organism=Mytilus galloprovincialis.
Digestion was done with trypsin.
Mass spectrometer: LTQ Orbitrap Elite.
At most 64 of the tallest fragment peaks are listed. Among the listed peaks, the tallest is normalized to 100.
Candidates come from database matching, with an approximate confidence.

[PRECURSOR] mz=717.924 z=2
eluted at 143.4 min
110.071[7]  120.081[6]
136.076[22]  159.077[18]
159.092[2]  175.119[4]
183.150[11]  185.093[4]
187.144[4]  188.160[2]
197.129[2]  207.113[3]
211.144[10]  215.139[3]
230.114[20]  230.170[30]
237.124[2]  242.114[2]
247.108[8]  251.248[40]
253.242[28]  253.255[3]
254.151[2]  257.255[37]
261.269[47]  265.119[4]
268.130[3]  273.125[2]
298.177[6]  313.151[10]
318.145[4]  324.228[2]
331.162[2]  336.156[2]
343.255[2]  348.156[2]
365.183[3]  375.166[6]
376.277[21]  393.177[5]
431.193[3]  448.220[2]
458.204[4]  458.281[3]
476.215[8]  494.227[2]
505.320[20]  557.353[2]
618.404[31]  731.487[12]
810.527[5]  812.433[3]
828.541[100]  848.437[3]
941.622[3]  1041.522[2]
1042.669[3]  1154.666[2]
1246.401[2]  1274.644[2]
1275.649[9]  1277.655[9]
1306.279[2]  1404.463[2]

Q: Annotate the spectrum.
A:
* 136.076 = Imm-Y
* 159.077 = b(2)
* 183.150 = int. IP-CO
* 187.144 = int. TI-CO
* 197.129 = int. TI-H2O
* 211.144 = int. IP
* 215.139 = int. TI
* 230.114 = b(3)
* 230.170 = whole tag
* 237.124 = int. YT-CO
* 247.108 = int. YT-H2O
* 265.119 = int. YT
* 318.145 = int. AYT-H2O
* 324.228 = int. IPI
* 336.156 = int. AYT
* 365.183 = a(4)
* 375.166 = b(4)-H2O
* 376.277 = y(1)
* 393.177 = b(4)
* 476.215 = b(5)-H2O
* 494.227 = b(5)
* 505.320 = y(2)
* 618.404 = y(3)
* 731.487 = y(4)
* 810.527 = y(5)-H2O
* 828.541 = y(5)
* 941.622 = y(6)
* 1042.669 = y(7)

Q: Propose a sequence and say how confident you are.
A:
#1 TGAYTIPILEK(+229.16) | 99%

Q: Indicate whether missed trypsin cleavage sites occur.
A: No missed cleavages.